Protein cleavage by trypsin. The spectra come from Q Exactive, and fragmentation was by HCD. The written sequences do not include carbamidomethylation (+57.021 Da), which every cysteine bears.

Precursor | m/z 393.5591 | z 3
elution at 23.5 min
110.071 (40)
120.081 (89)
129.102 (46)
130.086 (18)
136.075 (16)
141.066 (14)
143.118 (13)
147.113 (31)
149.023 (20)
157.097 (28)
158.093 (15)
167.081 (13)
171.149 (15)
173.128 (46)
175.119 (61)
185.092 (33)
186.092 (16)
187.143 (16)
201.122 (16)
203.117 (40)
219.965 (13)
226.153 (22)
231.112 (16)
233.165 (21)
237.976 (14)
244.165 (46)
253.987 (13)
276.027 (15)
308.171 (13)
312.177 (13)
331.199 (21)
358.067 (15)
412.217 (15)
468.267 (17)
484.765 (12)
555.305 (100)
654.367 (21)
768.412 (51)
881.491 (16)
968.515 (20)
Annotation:
y1 175.119
y2 312.177
y3 468.267
y4 555.305
y5 654.367
y6 768.412
y7 881.491
y8 968.515
y8++ 484.765
y1-NH3 158.093
int. PSIN 412.217
imm(H) 110.071
Proposed peptides:
* IPSINVSK[+27.9949]HR (90%)
PTMs: formylation on K8
Precursor mass error: -1.1 ppm
Intensity explained: 36%
Backbone bonds with an ion: 8 of 9
Residues the ladder does not order: I1-P2